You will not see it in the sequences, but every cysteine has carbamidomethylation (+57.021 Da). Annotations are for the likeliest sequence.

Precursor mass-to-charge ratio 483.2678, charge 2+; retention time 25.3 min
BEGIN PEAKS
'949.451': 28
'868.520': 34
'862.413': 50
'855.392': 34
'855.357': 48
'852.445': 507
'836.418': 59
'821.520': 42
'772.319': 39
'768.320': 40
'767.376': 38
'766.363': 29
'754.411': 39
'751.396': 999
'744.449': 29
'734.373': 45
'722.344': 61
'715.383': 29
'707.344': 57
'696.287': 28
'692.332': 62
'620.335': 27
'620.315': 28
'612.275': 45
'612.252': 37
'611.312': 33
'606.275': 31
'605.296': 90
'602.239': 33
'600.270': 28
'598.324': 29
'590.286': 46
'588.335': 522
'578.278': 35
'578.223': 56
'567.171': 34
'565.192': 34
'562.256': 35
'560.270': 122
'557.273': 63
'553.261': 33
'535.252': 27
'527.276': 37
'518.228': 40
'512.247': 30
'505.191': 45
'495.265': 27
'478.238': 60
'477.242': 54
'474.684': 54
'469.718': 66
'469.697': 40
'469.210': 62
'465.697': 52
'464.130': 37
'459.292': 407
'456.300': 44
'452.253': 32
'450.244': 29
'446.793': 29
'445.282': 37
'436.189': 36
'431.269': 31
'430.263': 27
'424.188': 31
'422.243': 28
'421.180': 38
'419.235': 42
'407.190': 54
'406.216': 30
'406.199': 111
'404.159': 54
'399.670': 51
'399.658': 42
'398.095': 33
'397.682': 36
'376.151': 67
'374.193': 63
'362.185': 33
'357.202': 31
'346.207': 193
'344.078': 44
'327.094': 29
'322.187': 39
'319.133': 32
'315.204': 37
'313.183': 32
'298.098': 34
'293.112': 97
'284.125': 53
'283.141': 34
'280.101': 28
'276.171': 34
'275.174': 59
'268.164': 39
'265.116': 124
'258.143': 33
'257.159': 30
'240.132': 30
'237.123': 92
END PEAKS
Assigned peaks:
275.174  y(2)+ +QK
346.207  y(3)+ +A
459.292  y(4)+ +L
588.335  y(5)+ +E
751.396  y(6)+ +Y
852.445  y(7)+ +T
620.335  b(5)+
257.159  y(2)-H2O+
258.143  y(2)-NH3+
734.373  y(6)-NH3+
237.123  TY-CO internal
265.116  TY internal
293.112  YE internal
406.199  YEL internal
Proposed peptides:
1) LTYELAQK (prob. 99%)
PTMs: none
Formula: C44H72N10O14
Mass error: -2.0 ppm
Bonds covered: 6 of 7
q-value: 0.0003
From protein: Methylmalonyl-CoA mutase (CCNA_02459, A0A0H3C9U4)
Location: 401-408
Protein's organism: Caulobacter vibrioides
Neutral mass: 964.521 Da

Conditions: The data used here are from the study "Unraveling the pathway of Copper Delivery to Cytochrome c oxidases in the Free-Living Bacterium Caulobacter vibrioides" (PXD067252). Organism of origin: Caulobacter vibrioides NA1000. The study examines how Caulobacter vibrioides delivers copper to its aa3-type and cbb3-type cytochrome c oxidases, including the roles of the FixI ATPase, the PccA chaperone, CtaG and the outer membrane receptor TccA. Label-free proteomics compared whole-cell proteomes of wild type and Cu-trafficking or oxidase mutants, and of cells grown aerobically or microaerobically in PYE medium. Enzyme: trypsin. Spectra from timsTOF Pro.